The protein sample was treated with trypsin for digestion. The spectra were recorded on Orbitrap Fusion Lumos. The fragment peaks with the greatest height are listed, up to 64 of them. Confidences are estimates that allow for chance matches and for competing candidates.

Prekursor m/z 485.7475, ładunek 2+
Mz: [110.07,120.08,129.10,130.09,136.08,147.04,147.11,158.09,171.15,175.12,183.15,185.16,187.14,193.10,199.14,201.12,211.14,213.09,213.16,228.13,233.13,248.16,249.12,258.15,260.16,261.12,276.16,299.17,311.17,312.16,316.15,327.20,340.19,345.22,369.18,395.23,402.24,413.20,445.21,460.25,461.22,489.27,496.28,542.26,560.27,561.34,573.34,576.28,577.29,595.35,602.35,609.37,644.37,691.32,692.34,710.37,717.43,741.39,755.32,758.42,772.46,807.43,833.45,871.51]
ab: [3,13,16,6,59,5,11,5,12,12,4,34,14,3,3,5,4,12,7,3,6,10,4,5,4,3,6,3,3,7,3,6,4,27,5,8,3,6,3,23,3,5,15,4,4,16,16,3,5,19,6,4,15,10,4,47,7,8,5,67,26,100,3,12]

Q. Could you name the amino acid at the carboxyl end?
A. That is lysine (K).

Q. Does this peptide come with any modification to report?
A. No modification to report.

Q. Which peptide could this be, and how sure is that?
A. YPDVTFTK
Posterior probability: 0.99

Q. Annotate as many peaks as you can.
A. 147.11: y1; 248.16: y2; 395.23: y3; 496.28: y4; 595.35: y5; 710.37: y6; 807.43: y7; 261.12: b2; 129.10: y1-H2O; 130.09: y1-NH3; 233.13: a2; 312.16: internal PDV; 316.15: internal DVT; 413.20: internal PDVT; 560.27: internal PDVTF; 120.08: immonium F; 136.08: immonium Y

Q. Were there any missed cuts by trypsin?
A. Zero missed sites.

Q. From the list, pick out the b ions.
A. b2.